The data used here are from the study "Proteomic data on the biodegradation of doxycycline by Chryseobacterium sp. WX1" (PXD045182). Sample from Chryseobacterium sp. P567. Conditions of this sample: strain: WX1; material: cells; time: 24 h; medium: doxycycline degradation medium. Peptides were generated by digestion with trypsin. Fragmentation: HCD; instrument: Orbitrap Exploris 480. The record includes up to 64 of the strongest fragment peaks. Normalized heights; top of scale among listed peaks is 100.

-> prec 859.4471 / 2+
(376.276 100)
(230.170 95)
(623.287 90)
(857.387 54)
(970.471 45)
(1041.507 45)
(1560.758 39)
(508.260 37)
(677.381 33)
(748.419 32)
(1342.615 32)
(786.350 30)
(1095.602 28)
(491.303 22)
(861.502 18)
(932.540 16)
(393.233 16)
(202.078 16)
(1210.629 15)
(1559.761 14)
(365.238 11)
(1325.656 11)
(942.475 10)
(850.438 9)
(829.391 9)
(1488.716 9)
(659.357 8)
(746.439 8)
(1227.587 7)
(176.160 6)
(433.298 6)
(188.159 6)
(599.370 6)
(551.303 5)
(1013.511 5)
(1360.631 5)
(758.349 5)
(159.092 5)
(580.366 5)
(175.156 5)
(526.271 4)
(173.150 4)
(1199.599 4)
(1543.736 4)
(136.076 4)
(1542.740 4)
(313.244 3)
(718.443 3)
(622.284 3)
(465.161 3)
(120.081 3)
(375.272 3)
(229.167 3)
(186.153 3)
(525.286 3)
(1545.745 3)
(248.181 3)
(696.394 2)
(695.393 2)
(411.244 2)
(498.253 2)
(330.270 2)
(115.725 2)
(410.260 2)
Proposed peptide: [+229.1629]-YDDYALAWDK[+229.1629]
Match confidence: 99%
Elemental formula: C75[13C]8H118N14[15N]2O23; Precursor error: +1.8 ppm; Intensity explained: 80%; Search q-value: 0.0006; Measured neutral mass: 1716.880 Da; Residues the ladder does not order: none
Matched peaks: imm(Y) 136.076 | imm(W) 159.092 | whole tag 230.170 | a1 365.238 | y1 376.276 | b1 393.233 | int. DDYA 465.161 | y2 491.303 | b2 508.260 | b3 623.287 | y3 677.381 | y4 748.419 | b4 786.350 | a5 829.391 | precursor-18^2 850.438 | b5 857.387 | y5 861.502 | y6 932.540 | a6 942.475 | b6 970.471 | a7 1013.511 | b7 1041.507 | y7 1095.602 | a8 1199.599 | y8 1210.629 | b8 1227.587 | y9 1325.656 | b9 1342.615